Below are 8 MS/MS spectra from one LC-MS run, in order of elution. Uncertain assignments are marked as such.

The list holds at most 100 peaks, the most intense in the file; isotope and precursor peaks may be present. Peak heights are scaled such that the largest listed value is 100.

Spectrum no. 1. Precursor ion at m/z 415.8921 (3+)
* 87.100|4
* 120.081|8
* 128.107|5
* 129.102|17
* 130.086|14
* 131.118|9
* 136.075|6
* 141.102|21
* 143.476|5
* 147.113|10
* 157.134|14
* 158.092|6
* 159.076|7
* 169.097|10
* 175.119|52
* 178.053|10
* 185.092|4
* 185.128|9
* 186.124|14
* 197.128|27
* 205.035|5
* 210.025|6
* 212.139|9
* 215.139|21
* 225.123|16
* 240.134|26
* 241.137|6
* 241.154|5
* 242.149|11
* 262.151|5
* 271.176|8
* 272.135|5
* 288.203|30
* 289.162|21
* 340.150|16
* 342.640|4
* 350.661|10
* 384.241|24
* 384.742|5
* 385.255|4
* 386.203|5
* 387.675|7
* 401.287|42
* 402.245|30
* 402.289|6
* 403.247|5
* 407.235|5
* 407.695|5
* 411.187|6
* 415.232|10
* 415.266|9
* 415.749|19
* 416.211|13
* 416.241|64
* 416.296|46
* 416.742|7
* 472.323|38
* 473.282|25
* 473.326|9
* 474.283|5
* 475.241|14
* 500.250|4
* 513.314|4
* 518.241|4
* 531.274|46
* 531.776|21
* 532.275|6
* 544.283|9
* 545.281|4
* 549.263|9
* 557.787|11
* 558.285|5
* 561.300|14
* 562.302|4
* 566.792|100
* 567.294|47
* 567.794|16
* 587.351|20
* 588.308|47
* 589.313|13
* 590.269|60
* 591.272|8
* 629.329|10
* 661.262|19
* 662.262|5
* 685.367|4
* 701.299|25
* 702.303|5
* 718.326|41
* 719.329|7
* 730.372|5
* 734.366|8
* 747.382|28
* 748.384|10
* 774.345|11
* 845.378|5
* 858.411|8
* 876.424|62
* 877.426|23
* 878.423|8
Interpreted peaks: y1 = 175.119, y2 = 288.203, y3 = 401.287, y4 = 472.323, y5 = 587.351, y6 = 747.382, y7 = 876.424, y8(2+) = 531.274, y9(2+) = 566.792, b2 = 185.128, b6 = 774.345, b6(2+) = 387.675, b7 = 845.378, y1-NH3 = 158.092, y2-NH3 = 271.176, y7-H2O = 858.411, y9-H2O(2+) = 557.787, a2 = 157.134, int AK[Carbamidomethyl]E = 386.203, y3 M+1 = 402.289, y4 M+1 = 473.326, y8(2+) M+1 = 531.776, y8(2+) M+2 = 532.275, y9-H2O(2+) M+1 = 558.285, y9(2+) M+1 = 567.294, y9(2+) M+2 = 567.794, y6 M+1 = 748.384, y7 M+1 = 877.426, y7 M+2 = 878.423
Interpretation: IAK[Carbamidomethyl]EC[Carbamidomethyl]DALIR [0.75]

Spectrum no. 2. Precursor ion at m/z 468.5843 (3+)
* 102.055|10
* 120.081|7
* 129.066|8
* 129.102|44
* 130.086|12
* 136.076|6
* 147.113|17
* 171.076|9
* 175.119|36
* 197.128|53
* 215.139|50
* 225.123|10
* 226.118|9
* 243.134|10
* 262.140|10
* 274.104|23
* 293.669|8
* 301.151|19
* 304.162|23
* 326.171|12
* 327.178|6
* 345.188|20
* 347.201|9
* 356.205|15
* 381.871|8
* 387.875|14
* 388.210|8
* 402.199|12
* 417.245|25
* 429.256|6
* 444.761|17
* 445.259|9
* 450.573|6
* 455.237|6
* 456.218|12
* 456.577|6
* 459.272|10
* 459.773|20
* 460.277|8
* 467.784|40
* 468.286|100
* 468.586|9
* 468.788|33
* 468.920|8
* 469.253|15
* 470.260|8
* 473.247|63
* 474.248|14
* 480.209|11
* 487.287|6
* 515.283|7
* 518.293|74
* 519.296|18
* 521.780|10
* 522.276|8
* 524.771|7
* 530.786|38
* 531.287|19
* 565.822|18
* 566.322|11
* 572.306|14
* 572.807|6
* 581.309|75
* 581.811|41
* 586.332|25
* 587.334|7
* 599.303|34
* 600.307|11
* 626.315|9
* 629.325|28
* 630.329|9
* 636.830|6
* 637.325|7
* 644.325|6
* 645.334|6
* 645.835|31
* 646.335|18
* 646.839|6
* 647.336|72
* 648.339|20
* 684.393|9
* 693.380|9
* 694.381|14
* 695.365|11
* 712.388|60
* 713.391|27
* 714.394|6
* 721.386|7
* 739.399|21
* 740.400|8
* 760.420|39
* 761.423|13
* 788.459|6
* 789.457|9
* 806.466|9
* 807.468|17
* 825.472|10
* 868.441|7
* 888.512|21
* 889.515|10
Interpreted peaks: y1 = 175.119, y2 = 304.162, y3 = 417.245, y4 = 518.293, y5 = 647.336, y6 = 760.420, y7 = 888.512, y7(2+) = 444.761, y8(2+) = 530.786, y9(2+) = 581.309, y9(3+) = 387.875, b2 = 243.134, b5 = 644.325, y5-H2O = 629.325, y8-H2O(2+) = 521.780, y9-H2O(2+) = 572.306, b2-H2O = 225.123, b3-H2O = 326.171, b5-H2O = 626.315, b6-H2O = 739.399, b7-H2O = 868.441, a1 = 102.055, a2 = 215.139, p(3+) = 468.586, int TD[Carbamidomethyl] = 274.104, int D[Carbamidomethyl]K = 301.151, int TD[Carbamidomethyl]K = 402.199, int LTD[Carbamidomethyl]K = 515.283, y9(3+) M+1 = 388.210, y7(2+) M+1 = 445.259, p(3+) M+1 = 468.920, y4 M+1 = 519.296, y8(2+) M+1 = 531.287, y9-H2O(2+) M+1 = 572.807, y9(2+) M+1 = 581.811, y5-H2O M+1 = 630.329, y5 M+1 = 648.339, b6-H2O M+1 = 740.400, y6 M+1 = 761.423, y7 M+1 = 889.515
Interpretation: ELTD[Carbamidomethyl]KIETLER [0.90]
Molecular formula: C59H102N16O23
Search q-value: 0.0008
Taxon: Caenorhabditis elegans
Order not shown by the fragments: E1-L2

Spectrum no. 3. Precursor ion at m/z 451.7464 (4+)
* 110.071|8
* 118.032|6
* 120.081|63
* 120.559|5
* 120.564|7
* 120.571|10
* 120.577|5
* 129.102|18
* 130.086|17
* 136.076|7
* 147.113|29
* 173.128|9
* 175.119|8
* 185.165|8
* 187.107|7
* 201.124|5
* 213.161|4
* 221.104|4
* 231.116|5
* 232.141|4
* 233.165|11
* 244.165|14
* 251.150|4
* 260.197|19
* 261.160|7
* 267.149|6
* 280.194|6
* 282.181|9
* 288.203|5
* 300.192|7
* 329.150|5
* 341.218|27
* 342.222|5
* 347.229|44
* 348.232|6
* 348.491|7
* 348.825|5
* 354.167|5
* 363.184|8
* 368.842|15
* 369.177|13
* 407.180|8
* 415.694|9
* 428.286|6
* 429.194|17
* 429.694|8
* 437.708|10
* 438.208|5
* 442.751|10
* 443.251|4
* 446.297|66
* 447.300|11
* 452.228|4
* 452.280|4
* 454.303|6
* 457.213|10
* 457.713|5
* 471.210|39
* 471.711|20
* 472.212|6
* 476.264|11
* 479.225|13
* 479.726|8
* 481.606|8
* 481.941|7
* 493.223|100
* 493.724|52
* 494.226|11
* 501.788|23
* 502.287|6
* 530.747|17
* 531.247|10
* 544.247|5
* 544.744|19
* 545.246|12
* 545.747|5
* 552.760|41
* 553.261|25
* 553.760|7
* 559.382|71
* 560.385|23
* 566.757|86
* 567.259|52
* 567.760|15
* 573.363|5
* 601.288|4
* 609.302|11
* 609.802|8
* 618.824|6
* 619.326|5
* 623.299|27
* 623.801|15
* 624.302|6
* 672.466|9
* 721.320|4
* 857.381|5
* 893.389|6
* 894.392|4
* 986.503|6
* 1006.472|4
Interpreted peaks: y1 = 147.113, y2 = 244.165, y3 = 341.218, y4 = 454.303, b7 = 893.389, b8 = 1006.472, y1-H2O = 129.102, y1-NH3 = 130.086, b10-H2O(2+) = 601.288, immonium Y = 136.076, y3 M+1 = 342.222, b7 M+1 = 894.392
Interpretation: YDEKEDLLNVQIPPK with an M+3 precursor [0.80]

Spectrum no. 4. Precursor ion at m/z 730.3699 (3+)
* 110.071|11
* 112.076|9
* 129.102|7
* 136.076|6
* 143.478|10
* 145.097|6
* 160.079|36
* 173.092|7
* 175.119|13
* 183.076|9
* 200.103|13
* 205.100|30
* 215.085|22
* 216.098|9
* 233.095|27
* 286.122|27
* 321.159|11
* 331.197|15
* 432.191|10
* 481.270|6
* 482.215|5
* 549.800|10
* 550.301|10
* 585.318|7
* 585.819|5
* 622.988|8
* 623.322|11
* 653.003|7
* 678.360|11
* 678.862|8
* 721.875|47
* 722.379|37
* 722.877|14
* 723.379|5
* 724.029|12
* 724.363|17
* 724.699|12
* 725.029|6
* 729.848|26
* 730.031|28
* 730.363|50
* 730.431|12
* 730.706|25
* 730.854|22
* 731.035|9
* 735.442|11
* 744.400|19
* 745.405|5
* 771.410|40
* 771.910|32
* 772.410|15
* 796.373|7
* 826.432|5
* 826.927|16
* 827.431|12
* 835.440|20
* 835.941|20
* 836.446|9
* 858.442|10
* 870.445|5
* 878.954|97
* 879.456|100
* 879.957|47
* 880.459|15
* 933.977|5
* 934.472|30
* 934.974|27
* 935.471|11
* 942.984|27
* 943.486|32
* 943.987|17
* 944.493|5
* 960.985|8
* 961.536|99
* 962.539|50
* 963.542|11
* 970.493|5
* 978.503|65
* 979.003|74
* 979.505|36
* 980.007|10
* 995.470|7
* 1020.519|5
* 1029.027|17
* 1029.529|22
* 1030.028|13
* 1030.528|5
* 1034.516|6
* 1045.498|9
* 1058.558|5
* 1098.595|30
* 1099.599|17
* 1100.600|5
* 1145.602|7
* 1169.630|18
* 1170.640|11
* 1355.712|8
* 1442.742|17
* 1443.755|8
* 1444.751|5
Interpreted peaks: y1 = 175.119, y5 = 735.442, y7 = 961.536, y7(2+) = 481.270, y8 = 1098.595, y8(2+) = 549.800, y9 = 1169.630, y9(2+) = 585.318, y10 = 1355.712, y10(2+) = 678.360, y11 = 1442.742, y11(2+) = 721.875, y12(2+) = 771.410, y13(2+) = 835.440, y14(2+) = 878.954, y15(2+) = 942.984, y16(2+) = 978.503, y17(2+) = 1029.027, b2 = 233.095, b4 = 432.191, y13-H2O(2+) = 826.432, y13-NH3(2+) = 826.927, y15-H2O(2+) = 933.977, y15-NH3(2+) = 934.472, y17-NH3(2+) = 1020.519, b2-H2O = 215.085, b3-H2O = 286.122, a2 = 205.100, p-H2O(3+) = 724.029, p-NH3(3+) = 724.363, p(3+) = 730.031, int TA-CO = 145.097, int TA = 173.092, immonium H = 110.071, immonium Y = 136.076, y8(2+) M+1 = 550.301, y9(2+) M+1 = 585.819, y10(2+) M+1 = 678.862, y11(2+) M+1 = 722.379, y11(2+) M+2 = 722.877, y11(2+) M+3 = 723.379, p-NH3(3+) M+1 = 724.699, p-NH3(3+) M+2 = 725.029, p(3+) M+1 = 730.363, y12(2+) M+1 = 771.910, y12(2+) M+2 = 772.410, y13-NH3(2+) M+1 = 827.431, y13(2+) M+1 = 835.941, y13(2+) M+2 = 836.446, y14(2+) M+1 = 879.456, y14(2+) M+2 = 879.957, y14(2+) M+3 = 880.459, y15-NH3(2+) M+1 = 934.974, y15-NH3(2+) M+2 = 935.471, y15(2+) M+1 = 943.486, y15(2+) M+2 = 943.987, y15(2+) M+3 = 944.493, y7 M+1 = 962.539, y7 M+2 = 963.542, y16(2+) M+1 = 979.003, y16(2+) M+2 = 979.505, y16(2+) M+3 = 980.007, y17(2+) M+1 = 1029.529, y17(2+) M+2 = 1030.028, y17(2+) M+3 = 1030.528, y8 M+1 = 1099.599, y8 M+2 = 1100.600, y9 M+1 = 1170.640, y11 M+1 = 1443.755, y11 M+2 = 1444.751
Interpretation: MTAQSQVSWAHPEYIKRR with an M+1 precursor [0.90]
Molecular formula: C96H150N30O27S
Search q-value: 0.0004
Taxon: Caenorhabditis elegans
Order not shown by the fragments: P12-E13, Y14-R17

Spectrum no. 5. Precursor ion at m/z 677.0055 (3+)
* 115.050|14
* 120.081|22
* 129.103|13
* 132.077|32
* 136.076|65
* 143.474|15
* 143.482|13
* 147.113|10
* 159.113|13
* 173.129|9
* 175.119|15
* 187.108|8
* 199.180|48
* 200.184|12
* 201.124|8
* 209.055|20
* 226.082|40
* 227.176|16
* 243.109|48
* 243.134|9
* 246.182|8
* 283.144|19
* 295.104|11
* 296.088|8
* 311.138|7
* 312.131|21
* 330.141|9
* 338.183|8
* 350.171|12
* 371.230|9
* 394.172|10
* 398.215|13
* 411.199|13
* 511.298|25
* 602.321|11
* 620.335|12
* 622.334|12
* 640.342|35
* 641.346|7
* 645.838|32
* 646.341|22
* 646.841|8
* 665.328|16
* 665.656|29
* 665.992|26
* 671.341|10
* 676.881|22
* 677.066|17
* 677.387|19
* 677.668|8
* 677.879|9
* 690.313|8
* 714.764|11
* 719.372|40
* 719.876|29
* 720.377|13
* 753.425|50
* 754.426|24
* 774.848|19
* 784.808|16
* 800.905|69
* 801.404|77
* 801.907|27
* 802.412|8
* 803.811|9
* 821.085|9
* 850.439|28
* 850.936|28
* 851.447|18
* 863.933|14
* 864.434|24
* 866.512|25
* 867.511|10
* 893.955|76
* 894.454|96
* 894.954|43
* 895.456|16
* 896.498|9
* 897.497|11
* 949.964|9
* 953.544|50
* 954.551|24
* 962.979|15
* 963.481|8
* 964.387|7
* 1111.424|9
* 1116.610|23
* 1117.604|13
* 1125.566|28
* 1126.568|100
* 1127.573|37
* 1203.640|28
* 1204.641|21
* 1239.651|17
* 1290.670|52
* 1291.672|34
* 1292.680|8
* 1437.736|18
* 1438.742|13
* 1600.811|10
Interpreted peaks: y1 = 147.113, y3 = 398.215, y4 = 511.298, y5 = 640.342, y6 = 753.425, y7 = 866.512, y8 = 953.544, y9 = 1116.610, y10 = 1203.640, y10(2+) = 602.321, y11 = 1290.670, y11(2+) = 645.838, y12 = 1437.736, y12(2+) = 719.372, y13 = 1600.811, y13(2+) = 800.905, y14(2+) = 850.439, y15(2+) = 893.955, b2 = 243.109, b3 = 330.141, y1-H2O = 129.103, y2-NH3 = 187.108, y5-H2O = 622.334, b2-NH3 = 226.082, b3-H2O = 312.131, b4-H2O = 411.199, int SL-CO = 173.129, int LL-CO = 199.180, int SL = 201.124, int LL = 227.176, int LE = 243.134, int YF-CO = 283.144, int YF = 311.138, int SVY = 350.171, immonium F = 120.081, immonium Y = 136.076, int LL-CO M+1 = 200.184, y5 M+1 = 641.346, y11(2+) M+1 = 646.341, y11(2+) M+2 = 646.841, y12(2+) M+1 = 719.876, y12(2+) M+2 = 720.377, y6 M+1 = 754.426, y13(2+) M+1 = 801.404, y13(2+) M+2 = 801.907, y13(2+) M+3 = 802.412, y14(2+) M+1 = 850.936, y7 M+1 = 867.511, y15(2+) M+1 = 894.454, y15(2+) M+2 = 894.954, y15(2+) M+3 = 895.456, y8 M+1 = 954.551, y9 M+1 = 1117.604, y10 M+1 = 1204.641, y11 M+1 = 1291.672, y11 M+2 = 1292.680, y12 M+1 = 1438.742
Interpretation: NQSVYFSSYSLLELH[Carbamidomethyl]GK [0.75]

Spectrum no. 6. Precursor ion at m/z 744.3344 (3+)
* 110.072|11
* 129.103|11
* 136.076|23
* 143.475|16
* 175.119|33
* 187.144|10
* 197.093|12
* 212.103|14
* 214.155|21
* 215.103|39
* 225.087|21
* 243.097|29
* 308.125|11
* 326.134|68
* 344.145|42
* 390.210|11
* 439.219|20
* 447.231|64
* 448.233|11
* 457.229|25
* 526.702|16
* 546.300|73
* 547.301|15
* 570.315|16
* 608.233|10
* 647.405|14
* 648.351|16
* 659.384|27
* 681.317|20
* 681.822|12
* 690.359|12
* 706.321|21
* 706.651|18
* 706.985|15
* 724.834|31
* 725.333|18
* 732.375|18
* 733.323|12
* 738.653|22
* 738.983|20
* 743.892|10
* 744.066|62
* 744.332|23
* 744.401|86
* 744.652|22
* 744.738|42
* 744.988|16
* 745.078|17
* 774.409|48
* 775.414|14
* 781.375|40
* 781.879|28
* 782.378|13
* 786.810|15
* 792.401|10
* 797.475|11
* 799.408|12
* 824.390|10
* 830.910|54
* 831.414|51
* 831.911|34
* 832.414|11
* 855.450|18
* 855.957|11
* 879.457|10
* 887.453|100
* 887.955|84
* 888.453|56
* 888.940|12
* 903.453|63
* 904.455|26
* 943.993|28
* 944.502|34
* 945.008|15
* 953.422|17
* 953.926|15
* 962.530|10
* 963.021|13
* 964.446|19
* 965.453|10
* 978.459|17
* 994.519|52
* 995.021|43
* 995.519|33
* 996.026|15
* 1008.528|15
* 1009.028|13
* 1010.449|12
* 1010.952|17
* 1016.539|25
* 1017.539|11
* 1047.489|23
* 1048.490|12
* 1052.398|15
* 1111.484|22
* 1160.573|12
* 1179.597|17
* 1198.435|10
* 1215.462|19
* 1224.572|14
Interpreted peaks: y1 = 175.119, y3 = 390.210, y4 = 447.231, y5 = 546.300, y6 = 659.384, y7 = 774.409, y8 = 903.453, y9 = 1016.539, y10 = 1179.597, y16(2+) = 953.422, y17(2+) = 1010.449, y18(3+) = 706.321, b2 = 212.103, b9 = 1052.398, b10 = 1215.462, b10-NH3 = 1198.435, p-NH3(3+) = 738.653, p(3+) = 744.332, int EDIV = 457.229, immonium Y = 136.076, y4 M+1 = 448.233, y5 M+1 = 547.301, y18(3+) M+1 = 706.651, y18(3+) M+2 = 706.985, p-NH3(3+) M+1 = 738.983, y7 M+1 = 775.414, y8 M+1 = 904.455, y16(2+) M+1 = 953.926, y17(2+) M+1 = 1010.952, y9 M+1 = 1017.539
Interpretation: NPNEEGM[Oxidation]LEYIEDIVGTNR + a sodium ion in place of a proton (+21.982 Da) (site open) [0.90]
Taxon: Caenorhabditis elegans

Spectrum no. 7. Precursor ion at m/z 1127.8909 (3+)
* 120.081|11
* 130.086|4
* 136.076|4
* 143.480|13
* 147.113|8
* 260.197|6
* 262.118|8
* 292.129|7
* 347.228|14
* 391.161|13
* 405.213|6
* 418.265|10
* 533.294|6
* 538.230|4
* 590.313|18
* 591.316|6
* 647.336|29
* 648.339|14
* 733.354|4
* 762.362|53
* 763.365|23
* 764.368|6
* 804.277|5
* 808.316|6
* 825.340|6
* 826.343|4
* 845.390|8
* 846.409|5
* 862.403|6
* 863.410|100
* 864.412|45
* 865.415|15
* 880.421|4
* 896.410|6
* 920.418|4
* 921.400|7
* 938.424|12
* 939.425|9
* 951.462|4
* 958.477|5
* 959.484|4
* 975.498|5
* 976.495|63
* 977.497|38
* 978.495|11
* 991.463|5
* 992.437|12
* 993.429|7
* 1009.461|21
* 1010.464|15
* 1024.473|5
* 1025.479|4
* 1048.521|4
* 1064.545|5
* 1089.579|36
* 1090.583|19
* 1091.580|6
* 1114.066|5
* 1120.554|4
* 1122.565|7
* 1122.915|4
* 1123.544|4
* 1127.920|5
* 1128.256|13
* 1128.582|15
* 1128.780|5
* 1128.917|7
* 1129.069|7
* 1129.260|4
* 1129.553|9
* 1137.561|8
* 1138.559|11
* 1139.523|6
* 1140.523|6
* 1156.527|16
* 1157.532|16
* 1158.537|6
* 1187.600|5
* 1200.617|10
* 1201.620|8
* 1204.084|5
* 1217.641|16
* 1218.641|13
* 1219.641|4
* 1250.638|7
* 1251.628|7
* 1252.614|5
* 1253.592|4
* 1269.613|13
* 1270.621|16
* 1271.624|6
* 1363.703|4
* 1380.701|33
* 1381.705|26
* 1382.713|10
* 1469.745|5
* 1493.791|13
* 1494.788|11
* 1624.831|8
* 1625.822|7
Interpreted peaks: y1 = 147.113, y2 = 260.197, y3 = 347.228, y4 = 418.265, y5 = 533.294, y6 = 590.313, y7 = 647.336, y8 = 762.362, y9 = 863.410, y10 = 976.495, y11 = 1089.579, y12 = 1217.641, y13 = 1380.701, y14 = 1493.791, y15 = 1624.831, b2 = 262.118, b3 = 391.161, b4 = 538.230, b7 = 825.340, b8 = 938.424, b9 = 1009.461, b10 = 1156.527, b11 = 1269.613, y1-NH3 = 130.086, y9-H2O = 845.390, y10-H2O = 958.477, y12-NH3 = 1200.617, y20-NH3(2+) = 1048.521, b7-NH3 = 808.316, b8-H2O = 920.418, b8-NH3 = 921.400, b9-NH3 = 992.437, int YQ = 292.129, int LYQ = 405.213, immonium F = 120.081, immonium Y = 136.076, y6 M+1 = 591.316, y7 M+1 = 648.339, y8 M+1 = 763.365, y8 M+2 = 764.368, b7 M+1 = 826.343, y9 M+1 = 864.412, y9 M+2 = 865.415, b8 M+1 = 939.425, y10-H2O M+1 = 959.484, y10 M+1 = 977.497, y10 M+2 = 978.495, b9 M+1 = 1010.464, y11 M+1 = 1090.583, y11 M+2 = 1091.580, b10 M+1 = 1157.532, b10 M+2 = 1158.537, y12-NH3 M+1 = 1201.620, y12 M+1 = 1218.641, y12 M+2 = 1219.641, b11 M+1 = 1270.621, b11 M+2 = 1271.624, y13 M+1 = 1381.705, y13 M+2 = 1382.713, y14 M+1 = 1494.788, y15 M+1 = 1625.822
Interpretation: FNEFSEALAFLGTTTQMLYQLITN[Deamidated]GGDASLK [0.99]
Molecular formula: C152H233N35O50S
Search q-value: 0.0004
Taxon: Caenorhabditis elegans
Order not shown by the fragments: F1-N2, S5-A7, G12-Q16

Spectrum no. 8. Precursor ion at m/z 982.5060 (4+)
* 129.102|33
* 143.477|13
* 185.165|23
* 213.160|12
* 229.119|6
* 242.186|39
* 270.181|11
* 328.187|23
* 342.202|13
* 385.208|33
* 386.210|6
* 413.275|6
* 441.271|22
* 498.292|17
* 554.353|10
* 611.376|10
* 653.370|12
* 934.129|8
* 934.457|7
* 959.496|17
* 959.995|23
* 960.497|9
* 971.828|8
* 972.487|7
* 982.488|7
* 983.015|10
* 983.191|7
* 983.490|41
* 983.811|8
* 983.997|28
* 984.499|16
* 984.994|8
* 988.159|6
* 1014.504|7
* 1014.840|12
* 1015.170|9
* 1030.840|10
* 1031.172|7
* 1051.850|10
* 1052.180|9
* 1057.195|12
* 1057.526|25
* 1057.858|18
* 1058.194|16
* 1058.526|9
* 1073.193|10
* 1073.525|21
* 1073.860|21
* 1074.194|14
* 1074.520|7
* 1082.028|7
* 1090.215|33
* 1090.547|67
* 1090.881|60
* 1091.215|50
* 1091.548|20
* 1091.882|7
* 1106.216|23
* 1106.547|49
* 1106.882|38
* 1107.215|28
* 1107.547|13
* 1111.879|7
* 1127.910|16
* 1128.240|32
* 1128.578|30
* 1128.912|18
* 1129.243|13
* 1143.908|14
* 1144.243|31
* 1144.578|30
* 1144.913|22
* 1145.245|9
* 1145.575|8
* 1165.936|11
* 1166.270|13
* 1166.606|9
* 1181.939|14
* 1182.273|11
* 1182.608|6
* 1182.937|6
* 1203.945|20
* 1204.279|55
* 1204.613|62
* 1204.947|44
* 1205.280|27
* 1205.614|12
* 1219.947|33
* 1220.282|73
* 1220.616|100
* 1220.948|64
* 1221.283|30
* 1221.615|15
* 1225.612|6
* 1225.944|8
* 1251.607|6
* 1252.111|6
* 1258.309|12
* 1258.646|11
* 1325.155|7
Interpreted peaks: y26(3+) = 1073.193, y27(3+) = 1106.216, y28(3+) = 1143.908, b2 = 213.160, b3 = 385.208, b4 = 498.292, b5 = 611.376, a2 = 185.165, b3 M+1 = 386.210, y26(3+) M+1 = 1073.525, y26(3+) M+2 = 1073.860, y26(3+) M+3 = 1074.194, y27(3+) M+1 = 1106.547, y27(3+) M+2 = 1106.882, y27(3+) M+3 = 1107.215, y28(3+) M+1 = 1144.243, y28(3+) M+2 = 1144.578, y28(3+) M+3 = 1144.913
Interpretation: VID[Carbamidomethyl]LIVQELAQFYKEDPNALFTLFNDRIEEMR [0.40]; [Carbamidomethyl]-VIDLIVQELAQFYKEDPNALFTLFNDRIEEMR [0.30]

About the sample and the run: Sample origin: Caenorhabditis elegans. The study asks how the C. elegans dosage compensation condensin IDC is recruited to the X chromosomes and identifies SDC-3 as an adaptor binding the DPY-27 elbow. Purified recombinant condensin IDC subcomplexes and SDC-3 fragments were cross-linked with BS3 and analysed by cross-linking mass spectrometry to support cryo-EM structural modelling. Sample conditions: treatment: BS3 cross-linking; dose: 0.5 mM BS3; extract: in-gel trypsin digest of cross-linked bands. The digesting enzyme was trypsin. MS instrument: Orbitrap Ascend.